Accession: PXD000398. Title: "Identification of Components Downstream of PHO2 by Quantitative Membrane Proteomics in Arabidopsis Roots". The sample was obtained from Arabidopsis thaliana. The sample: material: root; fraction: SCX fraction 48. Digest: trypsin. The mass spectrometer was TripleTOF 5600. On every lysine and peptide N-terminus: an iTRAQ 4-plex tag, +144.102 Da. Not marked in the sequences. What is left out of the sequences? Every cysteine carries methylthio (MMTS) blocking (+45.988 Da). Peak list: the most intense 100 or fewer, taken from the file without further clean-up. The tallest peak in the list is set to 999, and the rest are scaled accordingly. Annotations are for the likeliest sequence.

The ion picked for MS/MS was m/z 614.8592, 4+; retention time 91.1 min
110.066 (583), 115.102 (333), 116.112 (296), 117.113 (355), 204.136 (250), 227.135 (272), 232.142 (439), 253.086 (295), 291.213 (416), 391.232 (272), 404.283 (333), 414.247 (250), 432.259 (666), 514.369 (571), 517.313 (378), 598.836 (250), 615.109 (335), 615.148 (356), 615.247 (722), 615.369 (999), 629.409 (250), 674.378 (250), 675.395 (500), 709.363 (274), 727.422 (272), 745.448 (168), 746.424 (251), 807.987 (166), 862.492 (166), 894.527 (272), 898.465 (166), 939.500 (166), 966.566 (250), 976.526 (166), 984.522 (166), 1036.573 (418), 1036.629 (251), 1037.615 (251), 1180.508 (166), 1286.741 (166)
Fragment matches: 432.259 = b3+ | 514.369 = y4+ | 232.142 = b1+ | 1036.573 = y10+ | 117.113 = tag reporter | 115.102 = tag reporter | 116.112 = tag reporter | 727.422 = b6-H2O+ | 894.527 = y8+ | 746.424 = b14++ | 414.247 = b3-H2O+ | 629.409 = y5+ | 674.378 = b5+ | 1286.741 = y12+
Hits:
  SISLEAVGLGVHLAAGAHDILLR (0.90)
Error: +1.8 ppm
Bonds covered: 9 of 22